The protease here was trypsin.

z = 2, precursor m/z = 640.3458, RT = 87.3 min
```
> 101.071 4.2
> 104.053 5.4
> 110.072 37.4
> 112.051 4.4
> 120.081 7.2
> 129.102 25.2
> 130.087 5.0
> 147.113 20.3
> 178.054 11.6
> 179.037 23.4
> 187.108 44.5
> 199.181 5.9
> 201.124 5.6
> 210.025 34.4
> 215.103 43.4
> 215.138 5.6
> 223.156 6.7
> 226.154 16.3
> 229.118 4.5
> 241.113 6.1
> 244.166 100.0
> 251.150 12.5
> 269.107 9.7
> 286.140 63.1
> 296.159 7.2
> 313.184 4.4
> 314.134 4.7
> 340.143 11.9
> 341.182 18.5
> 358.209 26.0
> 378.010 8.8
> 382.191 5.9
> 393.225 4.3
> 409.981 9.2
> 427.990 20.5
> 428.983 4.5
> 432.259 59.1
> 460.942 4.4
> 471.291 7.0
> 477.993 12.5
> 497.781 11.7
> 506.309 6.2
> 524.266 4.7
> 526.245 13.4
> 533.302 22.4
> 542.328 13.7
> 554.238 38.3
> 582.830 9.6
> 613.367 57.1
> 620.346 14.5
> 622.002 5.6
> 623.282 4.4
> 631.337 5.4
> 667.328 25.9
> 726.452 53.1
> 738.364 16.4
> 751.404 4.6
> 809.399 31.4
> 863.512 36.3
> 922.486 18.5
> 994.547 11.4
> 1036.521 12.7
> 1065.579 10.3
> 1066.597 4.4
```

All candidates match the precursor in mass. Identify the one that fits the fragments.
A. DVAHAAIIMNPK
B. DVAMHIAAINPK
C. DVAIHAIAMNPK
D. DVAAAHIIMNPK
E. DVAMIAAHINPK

Option B, DVAMHIAAINPK. For the b and y ions, the match counts are 12 for A, 22 for B, 12 for C, 12 for D and 16 for E.

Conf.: confident, 99%
Annotated peaks:
y1 147.11
y2 244.17
y3 358.21
y4 471.29
y5 542.33
y6 613.37
y7 726.45
y8 863.51
y8(2+) 432.26
y9 994.55
y9(2+) 497.78
y10 1065.58
y10(2+) 533.30
y11(2+) 582.83
b2 215.10
b3 286.14
b5 554.24
b6 667.33
b7 738.36
b8 809.40
b9 922.49
b10 1036.52
y1-H2O 129.10
y1-NH3 130.09
y2-H2O 226.15
y3-NH3 341.18
a2 187.11
a5 526.25
p-H2O(2+) 631.34
int(HI-CO) 223.16
int(MH-CO) 241.11
int(HI) 251.15
int(MH) 269.11
int(AMH) 340.14
int(MHI) 382.19
int(HIAA) 393.23
imm(M) 104.05
imm(H) 110.07